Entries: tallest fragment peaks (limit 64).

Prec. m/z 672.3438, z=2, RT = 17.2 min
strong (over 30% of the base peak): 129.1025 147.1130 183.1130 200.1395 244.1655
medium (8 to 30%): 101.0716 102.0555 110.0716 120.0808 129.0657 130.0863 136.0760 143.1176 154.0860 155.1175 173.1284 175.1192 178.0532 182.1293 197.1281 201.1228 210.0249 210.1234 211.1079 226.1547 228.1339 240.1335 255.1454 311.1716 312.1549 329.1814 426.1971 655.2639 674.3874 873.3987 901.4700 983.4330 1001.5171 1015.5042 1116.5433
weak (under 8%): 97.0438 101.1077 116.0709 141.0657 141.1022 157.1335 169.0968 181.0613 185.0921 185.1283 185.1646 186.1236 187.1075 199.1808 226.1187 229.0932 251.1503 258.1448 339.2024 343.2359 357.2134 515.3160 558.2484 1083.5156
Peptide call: QVTN[+0.9840]GGDGVTAVPK [0.60]
Neutral mass: 1342.673 Da
Identified fragments:
a1	101.0716
immonium K	101.1077
y1-H2O	129.1025
y1-NH3	130.0863
y1	147.1130
internal VT-CO	173.1284
internal VT-H2O	183.1130
internal VP	197.1281
a2	200.1395
internal VT	201.1228
b2-H2O	210.1234
b2-NH3	211.1079
y2-H2O	226.1547
b2	228.1339
internal GVT-H2O	240.1335
y2	244.1655
internal GVT	258.1448
b3-H2O	311.1716
b3-NH3	312.1549
b3	329.1814
y3	343.2359
b4-H2O	426.1971
y5	515.3160
b6	558.2484
b7-H2O	655.2639
b11-H2O	983.4330
y11	1015.5042
y12	1116.5433

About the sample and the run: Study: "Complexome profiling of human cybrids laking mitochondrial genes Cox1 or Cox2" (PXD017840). Derived from Homo sapiens. Conditions of this sample: run type: fraction series; strain: 143B osteosarcoma-derived cybrid; genotype: lacking mitochondrial MT-CO2 (Cox2); extract: blue-native gel slice, in-gel tryptic digest; fraction: 37. The digesting enzyme was trypsin. Which instrument and fragmentation? Q Exactive and HCD.